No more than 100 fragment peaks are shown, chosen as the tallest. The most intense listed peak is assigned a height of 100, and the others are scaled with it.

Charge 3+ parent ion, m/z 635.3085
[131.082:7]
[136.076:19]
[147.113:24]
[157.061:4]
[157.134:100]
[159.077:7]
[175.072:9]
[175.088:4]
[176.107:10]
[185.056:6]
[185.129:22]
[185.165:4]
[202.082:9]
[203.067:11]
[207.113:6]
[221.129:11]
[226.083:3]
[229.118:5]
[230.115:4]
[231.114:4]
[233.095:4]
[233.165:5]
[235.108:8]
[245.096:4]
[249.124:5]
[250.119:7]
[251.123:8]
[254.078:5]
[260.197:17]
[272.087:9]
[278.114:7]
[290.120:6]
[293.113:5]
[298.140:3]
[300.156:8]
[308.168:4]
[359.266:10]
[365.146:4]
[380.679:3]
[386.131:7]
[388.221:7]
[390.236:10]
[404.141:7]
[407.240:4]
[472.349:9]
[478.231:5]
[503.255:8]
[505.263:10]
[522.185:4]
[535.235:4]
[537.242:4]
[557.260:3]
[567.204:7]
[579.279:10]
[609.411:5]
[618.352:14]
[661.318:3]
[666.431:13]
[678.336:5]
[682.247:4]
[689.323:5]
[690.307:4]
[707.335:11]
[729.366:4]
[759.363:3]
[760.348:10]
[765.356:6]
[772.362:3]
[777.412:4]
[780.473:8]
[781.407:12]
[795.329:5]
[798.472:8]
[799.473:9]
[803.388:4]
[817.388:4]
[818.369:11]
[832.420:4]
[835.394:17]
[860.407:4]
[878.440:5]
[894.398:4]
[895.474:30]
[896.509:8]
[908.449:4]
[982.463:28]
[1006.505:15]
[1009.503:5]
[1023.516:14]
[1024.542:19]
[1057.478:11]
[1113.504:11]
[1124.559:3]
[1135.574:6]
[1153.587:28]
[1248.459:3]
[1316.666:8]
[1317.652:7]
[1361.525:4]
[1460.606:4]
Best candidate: AIDSSNYEEN(deam)NGHLVIK (fair) or AIDSSNYEENN(deam)GHLVIK (speculative)
Measured neutral mass: 1902.904 Da
Labelled peaks, assuming the first:
136.076,Y immonium
147.113,y1
157.134,a2
185.129,b2
260.197,y2
300.156,b3
359.266,y3
365.146,int. SNY
404.141,int. DSSN
407.240,int. GHLV
472.349,y4
609.411,y5
666.431,y6
707.335,y12-NH3 2+
759.363,y13 2+
780.473,y7
1024.542,y9
1135.574,y10-H2O
1153.587,y10

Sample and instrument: Cleaved with trypsin. How were the ions fragmented? By HCD.